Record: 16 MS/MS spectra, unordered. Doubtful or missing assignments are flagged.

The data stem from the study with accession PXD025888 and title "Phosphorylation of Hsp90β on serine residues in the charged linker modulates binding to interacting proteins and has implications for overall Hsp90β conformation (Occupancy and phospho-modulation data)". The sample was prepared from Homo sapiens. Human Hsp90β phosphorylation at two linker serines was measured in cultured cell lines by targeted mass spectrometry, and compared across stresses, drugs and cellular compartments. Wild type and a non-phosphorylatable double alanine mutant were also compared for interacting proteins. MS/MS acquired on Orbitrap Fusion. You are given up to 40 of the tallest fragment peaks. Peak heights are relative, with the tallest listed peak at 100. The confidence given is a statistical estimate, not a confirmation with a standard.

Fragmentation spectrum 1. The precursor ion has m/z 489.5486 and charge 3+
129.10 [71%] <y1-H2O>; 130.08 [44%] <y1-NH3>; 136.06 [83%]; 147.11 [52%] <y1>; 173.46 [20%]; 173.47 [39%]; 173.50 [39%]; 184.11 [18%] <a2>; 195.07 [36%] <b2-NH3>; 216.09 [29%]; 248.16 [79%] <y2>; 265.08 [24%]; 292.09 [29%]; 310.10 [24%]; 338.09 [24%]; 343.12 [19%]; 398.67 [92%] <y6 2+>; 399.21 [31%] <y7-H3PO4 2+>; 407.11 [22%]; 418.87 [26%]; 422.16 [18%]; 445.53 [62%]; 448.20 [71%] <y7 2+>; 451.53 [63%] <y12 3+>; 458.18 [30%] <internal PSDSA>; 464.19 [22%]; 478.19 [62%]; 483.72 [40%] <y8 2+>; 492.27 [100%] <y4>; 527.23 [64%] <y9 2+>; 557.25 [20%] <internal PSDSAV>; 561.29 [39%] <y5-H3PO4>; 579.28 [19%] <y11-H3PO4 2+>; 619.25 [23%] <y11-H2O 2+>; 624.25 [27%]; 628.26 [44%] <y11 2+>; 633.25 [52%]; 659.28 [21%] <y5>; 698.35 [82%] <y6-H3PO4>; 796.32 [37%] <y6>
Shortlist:
1. NPSDSAVHS(+79.97)PFTK | almost certain, 99%

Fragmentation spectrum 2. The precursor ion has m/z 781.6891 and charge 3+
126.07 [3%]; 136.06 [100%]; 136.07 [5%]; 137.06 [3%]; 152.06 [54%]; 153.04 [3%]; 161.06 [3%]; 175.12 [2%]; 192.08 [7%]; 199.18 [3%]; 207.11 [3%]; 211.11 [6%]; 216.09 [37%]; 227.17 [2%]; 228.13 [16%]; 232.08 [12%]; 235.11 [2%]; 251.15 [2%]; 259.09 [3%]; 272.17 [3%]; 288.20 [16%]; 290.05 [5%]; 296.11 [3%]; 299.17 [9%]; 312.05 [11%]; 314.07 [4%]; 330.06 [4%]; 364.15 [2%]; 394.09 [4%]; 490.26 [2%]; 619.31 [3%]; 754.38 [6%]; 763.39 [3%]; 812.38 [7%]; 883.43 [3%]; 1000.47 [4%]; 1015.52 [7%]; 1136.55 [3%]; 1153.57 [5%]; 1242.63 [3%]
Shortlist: no peptide assigned

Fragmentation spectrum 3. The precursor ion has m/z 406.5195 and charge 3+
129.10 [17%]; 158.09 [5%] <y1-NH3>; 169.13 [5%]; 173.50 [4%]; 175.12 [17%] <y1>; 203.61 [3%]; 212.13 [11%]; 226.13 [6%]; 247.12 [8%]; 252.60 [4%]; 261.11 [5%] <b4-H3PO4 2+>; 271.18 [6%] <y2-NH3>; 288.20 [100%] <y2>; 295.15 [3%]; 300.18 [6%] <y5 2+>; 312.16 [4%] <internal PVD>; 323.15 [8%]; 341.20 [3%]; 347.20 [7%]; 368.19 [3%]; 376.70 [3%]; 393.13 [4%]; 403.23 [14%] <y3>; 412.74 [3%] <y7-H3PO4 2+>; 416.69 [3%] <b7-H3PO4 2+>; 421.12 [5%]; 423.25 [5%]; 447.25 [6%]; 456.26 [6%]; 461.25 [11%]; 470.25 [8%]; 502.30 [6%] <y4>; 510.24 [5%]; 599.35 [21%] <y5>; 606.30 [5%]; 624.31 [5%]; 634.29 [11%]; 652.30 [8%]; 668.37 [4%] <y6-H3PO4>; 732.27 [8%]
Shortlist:
1. KS(+79.97)RS(+79.97)PVDLR | almost certain, 99%

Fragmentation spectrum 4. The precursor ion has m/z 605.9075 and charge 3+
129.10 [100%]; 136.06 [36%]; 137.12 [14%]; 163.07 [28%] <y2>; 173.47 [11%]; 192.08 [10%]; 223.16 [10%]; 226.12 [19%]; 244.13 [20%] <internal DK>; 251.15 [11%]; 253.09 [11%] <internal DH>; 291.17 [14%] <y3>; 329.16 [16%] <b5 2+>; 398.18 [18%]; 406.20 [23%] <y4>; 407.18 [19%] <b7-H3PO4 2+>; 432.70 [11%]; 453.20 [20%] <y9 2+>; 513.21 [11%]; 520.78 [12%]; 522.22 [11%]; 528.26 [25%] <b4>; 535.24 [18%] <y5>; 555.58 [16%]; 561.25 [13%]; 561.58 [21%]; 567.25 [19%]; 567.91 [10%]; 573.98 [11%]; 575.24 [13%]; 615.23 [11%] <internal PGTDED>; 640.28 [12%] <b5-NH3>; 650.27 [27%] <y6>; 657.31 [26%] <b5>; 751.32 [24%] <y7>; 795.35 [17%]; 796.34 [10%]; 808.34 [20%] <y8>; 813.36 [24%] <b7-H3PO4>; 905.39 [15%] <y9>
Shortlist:
1. KFDHESS(+79.97)PGTDEDKSG | about even, 55%
2. KFDHES(+79.97)SPGTDEDKSG | about even, 45%
The site of the modification is ambiguous.

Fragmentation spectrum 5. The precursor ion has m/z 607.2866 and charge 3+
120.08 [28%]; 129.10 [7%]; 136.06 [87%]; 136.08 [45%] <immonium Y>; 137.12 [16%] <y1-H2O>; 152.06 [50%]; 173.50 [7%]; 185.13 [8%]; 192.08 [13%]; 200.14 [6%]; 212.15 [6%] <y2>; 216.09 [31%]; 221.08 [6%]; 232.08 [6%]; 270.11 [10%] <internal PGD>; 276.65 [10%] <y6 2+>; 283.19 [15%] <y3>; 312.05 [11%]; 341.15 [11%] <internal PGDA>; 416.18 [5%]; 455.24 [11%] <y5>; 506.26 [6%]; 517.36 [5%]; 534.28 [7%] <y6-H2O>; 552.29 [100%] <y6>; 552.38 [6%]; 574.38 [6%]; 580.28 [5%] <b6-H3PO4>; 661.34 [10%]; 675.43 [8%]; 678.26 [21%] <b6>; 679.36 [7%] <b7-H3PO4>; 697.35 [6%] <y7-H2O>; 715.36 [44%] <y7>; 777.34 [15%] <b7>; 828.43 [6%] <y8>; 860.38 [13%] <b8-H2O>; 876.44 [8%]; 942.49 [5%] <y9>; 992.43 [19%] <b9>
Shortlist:
1. K(+8.01)TS(+79.97)ASDVTNIYPGDAGK(+8.01) | about even, 40%
2. K(+8.01)TSAS(+79.97)DVTNIYPGDAGK(+8.01) | less likely, 35%
3. K(+8.01)T(+79.97)SASDVTNIYPGDAGK(+8.01) | less likely, 20%
The site of the modification is ambiguous.

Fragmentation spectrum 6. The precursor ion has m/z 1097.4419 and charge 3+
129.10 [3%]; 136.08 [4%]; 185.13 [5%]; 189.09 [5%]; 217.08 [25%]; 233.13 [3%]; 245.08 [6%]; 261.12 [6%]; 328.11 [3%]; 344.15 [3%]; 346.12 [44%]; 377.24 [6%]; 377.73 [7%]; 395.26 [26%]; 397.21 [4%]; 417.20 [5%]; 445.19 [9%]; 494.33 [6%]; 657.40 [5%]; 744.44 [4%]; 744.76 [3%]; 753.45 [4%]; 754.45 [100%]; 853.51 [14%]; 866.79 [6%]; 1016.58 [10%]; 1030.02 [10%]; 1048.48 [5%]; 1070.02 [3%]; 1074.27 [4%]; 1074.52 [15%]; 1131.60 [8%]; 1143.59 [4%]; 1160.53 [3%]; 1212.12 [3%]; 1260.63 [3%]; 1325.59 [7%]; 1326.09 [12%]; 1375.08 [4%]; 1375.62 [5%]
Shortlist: no peptide assigned

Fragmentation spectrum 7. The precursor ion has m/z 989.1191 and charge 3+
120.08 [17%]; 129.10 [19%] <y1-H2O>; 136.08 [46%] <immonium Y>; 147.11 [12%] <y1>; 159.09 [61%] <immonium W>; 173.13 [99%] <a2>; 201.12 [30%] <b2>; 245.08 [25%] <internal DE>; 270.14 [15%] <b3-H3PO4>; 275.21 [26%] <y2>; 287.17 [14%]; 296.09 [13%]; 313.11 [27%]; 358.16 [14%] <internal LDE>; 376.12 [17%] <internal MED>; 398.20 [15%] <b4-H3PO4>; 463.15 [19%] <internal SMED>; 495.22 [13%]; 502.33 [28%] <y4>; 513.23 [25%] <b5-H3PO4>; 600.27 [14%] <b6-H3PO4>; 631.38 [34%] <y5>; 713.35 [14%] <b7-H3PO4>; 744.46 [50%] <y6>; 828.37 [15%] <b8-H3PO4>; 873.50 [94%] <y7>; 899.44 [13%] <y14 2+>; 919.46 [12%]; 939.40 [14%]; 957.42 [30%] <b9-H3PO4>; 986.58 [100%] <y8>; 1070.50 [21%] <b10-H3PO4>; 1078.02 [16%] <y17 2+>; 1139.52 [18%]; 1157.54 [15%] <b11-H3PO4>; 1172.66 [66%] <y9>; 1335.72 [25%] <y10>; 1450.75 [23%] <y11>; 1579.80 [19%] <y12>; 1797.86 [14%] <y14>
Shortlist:
1. SIS(+79.97)QDSLDELSMEDYWIELENIKK | more likely than not, 80%
2. SISQDS(+79.97)LDELSMEDYWIELENIKK | less likely, 10%
3. S(+79.97)ISQDSLDELSMEDYWIELENIKK | less likely, 5%
The site of the modification is ambiguous.

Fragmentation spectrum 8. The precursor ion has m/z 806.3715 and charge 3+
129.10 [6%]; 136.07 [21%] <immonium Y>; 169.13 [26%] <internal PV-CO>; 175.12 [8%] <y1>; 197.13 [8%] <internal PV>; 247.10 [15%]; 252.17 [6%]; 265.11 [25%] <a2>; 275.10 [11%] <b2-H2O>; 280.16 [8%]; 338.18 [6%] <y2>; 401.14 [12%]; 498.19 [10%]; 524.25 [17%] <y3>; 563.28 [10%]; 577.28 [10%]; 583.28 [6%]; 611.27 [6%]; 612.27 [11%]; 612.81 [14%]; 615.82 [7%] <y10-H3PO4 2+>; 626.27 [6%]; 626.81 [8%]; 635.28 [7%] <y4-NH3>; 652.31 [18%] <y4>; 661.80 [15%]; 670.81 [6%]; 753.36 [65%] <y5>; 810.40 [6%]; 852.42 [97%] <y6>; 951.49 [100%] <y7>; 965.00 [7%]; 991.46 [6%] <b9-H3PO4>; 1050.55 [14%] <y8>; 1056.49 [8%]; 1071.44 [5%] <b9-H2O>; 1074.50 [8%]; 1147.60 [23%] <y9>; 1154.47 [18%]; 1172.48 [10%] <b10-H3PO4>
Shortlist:
1. EYGS(+79.97)PLKAYT(+79.97)PVVVTQWYR | highly likely, 95%

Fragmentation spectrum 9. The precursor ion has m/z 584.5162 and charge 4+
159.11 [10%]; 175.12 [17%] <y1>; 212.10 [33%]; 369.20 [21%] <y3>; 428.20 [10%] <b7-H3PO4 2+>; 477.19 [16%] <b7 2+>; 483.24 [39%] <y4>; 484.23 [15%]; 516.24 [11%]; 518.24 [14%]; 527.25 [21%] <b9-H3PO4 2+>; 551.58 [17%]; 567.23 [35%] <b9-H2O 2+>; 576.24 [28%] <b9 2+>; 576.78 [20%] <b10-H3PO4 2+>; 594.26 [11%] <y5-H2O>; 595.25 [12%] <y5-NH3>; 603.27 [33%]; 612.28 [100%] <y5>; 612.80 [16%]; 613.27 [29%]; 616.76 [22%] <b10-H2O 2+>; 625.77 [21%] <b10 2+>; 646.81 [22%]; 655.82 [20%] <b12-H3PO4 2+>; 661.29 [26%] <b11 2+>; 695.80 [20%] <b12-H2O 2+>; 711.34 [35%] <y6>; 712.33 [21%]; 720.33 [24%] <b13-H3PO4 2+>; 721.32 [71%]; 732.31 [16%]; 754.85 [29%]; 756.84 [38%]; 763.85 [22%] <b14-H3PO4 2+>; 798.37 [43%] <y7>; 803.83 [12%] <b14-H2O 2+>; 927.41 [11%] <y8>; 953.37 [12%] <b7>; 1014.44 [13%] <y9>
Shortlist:
1. RNSRT(+79.97)EEPTVASESVENGHR | more likely than not, 80%
2. RNS(+79.97)RTEEPTVASESVENGHR | less likely, 20%
The site of the modification is ambiguous.

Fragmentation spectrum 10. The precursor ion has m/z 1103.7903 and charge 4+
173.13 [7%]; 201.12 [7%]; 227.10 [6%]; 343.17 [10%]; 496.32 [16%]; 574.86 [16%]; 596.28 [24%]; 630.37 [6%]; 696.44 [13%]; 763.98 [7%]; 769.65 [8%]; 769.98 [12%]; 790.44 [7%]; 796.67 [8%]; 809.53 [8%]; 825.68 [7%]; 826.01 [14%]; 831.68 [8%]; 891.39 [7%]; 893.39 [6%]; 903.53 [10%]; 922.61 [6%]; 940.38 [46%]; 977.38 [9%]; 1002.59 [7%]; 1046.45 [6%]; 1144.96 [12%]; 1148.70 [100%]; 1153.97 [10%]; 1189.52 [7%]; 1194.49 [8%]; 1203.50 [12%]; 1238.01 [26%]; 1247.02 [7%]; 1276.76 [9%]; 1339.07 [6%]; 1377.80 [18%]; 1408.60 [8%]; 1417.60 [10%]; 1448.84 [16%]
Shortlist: not identified

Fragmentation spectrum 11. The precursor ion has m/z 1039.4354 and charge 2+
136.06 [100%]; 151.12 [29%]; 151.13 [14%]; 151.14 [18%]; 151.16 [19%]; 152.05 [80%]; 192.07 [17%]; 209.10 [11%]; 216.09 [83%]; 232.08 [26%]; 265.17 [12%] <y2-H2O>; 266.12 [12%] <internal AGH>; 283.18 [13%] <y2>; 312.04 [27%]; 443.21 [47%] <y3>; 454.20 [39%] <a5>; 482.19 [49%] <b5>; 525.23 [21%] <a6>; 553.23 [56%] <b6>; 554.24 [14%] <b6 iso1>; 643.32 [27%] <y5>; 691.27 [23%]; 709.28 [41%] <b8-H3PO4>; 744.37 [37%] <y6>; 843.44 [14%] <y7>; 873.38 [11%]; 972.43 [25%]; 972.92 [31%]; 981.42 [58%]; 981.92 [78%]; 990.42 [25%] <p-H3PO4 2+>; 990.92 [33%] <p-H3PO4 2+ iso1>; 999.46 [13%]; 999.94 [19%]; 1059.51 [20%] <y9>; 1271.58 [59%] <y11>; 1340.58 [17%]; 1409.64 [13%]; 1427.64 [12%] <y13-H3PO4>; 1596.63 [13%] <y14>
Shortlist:
1. SEAGHASS(+79.97)PDSEVTSLC(+57.02)QK(+8.01) | highly likely, 85%
2. SEAGHAS(+79.97)SPDSEVTSLC(+57.02)QK(+8.01) | less likely, 15%
The site of the modification is ambiguous.

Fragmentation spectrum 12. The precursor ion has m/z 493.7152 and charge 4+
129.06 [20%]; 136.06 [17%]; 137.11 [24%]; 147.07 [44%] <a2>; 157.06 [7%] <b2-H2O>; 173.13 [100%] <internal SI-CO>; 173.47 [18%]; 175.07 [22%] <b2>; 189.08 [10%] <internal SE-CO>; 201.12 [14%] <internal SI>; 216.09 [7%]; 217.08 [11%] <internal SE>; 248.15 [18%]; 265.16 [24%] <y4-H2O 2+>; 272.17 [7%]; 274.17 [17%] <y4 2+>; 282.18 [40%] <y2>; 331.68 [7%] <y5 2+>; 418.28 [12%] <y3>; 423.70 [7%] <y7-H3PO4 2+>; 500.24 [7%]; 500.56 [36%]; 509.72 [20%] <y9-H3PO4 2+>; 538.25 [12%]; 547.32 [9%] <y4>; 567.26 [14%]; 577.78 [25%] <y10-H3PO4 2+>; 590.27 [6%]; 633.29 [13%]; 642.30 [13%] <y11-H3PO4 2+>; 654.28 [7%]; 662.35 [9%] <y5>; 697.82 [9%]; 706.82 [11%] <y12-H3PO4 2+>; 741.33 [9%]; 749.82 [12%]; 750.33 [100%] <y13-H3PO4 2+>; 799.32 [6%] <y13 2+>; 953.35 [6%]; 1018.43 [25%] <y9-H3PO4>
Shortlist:
1. SSSISEEK(+8.01)GDS(+79.97)DDEK(+8.01)PR(+10.01) | almost certain, 99%

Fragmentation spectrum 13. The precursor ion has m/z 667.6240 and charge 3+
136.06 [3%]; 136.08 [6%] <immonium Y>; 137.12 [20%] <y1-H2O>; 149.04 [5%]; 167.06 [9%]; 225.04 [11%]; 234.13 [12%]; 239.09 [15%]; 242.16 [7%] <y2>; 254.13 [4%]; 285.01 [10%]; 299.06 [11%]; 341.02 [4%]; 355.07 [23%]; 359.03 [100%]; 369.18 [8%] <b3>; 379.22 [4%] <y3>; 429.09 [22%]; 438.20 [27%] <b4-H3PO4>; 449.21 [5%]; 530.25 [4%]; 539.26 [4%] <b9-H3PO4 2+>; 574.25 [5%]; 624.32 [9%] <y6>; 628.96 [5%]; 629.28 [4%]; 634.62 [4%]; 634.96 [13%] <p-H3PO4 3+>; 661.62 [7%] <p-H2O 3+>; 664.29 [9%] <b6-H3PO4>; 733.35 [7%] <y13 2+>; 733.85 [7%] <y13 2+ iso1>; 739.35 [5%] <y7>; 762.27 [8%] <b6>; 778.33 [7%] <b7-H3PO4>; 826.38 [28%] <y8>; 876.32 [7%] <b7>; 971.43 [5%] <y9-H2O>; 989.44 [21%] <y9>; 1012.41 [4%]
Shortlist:
1. R(+10.01)SDS(+79.97)PENK(+8.01)YSDSTGHSK(+8.01) | almost certain, 98%

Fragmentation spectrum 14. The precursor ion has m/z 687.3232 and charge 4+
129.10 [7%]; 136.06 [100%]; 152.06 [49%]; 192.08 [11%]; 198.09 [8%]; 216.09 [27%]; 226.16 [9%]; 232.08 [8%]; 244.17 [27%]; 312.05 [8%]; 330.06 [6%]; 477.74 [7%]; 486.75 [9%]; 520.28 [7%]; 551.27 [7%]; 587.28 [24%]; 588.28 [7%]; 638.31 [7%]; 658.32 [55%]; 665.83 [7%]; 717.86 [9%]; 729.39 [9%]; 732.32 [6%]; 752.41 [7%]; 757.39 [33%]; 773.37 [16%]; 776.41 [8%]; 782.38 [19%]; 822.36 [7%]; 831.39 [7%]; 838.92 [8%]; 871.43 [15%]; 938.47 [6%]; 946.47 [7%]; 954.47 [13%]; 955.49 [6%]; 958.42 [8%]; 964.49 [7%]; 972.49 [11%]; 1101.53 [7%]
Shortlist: not identified

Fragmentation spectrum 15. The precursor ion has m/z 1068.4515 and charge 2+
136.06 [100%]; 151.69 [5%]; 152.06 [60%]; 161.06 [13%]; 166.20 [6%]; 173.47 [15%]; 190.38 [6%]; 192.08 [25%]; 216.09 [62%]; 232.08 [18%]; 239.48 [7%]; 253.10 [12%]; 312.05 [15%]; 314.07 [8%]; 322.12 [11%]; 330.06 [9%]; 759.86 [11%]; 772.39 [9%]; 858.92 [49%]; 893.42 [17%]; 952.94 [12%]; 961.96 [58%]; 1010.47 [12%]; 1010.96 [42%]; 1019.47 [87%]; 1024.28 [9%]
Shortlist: none found

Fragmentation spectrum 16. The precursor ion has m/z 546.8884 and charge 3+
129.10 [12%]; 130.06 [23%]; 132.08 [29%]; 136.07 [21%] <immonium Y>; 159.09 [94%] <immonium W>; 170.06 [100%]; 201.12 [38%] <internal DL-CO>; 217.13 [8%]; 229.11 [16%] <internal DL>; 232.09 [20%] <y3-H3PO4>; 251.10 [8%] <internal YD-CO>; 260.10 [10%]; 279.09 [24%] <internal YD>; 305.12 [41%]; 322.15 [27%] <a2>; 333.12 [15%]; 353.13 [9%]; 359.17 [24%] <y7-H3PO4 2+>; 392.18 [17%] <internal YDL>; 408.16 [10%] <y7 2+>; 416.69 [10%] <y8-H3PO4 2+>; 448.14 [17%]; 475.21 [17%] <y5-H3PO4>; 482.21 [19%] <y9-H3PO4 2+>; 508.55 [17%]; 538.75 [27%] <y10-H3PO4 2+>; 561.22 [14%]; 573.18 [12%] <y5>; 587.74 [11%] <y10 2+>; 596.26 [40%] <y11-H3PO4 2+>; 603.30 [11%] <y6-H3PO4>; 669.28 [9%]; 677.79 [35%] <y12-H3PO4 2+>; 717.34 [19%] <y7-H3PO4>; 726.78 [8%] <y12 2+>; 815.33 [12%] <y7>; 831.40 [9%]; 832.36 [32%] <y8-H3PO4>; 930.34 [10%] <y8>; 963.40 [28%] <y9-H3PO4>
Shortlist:
1. WYDLMDNKDKGS(+79.97)S | more likely than not, 75%
2. WYDLMDNKDKGSS(+79.97) | less likely, 25%
The site of the modification is ambiguous.